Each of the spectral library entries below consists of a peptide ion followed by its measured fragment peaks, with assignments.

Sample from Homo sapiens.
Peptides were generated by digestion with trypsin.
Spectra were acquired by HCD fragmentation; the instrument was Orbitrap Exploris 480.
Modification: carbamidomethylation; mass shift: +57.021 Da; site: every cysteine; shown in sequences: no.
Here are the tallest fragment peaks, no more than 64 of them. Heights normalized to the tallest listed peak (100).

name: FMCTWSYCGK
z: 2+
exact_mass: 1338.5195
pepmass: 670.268
mzs: [120.0807, 129.1026, 130.0868, 133.0431, 147.1129, 187.1449, 203.1188, 222.1243, 226.7001, 230.1508, 239.1510, 240.1342, 248.1613, 251.1224, 272.1263, 291.1765, 297.1585, 364.1660, 371.1948, 411.2046, 412.1808, 462.2934, 470.7773, 483.2578, 484.2728, 511.2541, 527.2282, 581.3035, 581.8013, 582.3140, 591.3380, 595.3091, 595.8008, 609.3361, 610.3232, 614.2631, 627.3251, 630.8474, 644.8323, 664.7048, 665.0290, 665.3715, 692.3798, 701.3848, 701.8835, 704.4143, 723.4130, 741.9154, 765.9033, 800.3481, 803.4935, 807.4254, 877.4825, 877.9789, 883.4522, 901.3942, 940.5547, 941.5407, 1005.4990, 1023.5274, 1052.5347, 1061.4208, 1142.6073, 1383.7621]
intensities: [23, 100, 15, 8, 28, 10, 36, 10, 17, 12, 33, 28, 39, 27, 18, 7, 7, 16, 13, 10, 20, 10, 8, 12, 6, 11, 10, 6, 9, 9, 12, 14, 18, 14, 11, 19, 9, 8, 11, 16, 17, 9, 17, 6, 8, 27, 8, 9, 11, 14, 13, 7, 10, 12, 9, 7, 11, 7, 7, 9, 9, 11, 21, 7]
label: ["imm F", "y1-H2O", "y1-NH3", "imm C(cam)", "y1", null, null, null, null, null, null, null, null, "a2", null, null, null, "y3", null, null, null, null, null, null, null, null, "y4", null, null, null, null, null, null, null, null, "y5", null, null, null, null, null, null, null, null, null, null, null, null, null, "y6", null, null, null, null, null, "y7", null, null, null, null, null, "y8", null, null]
Confidence: high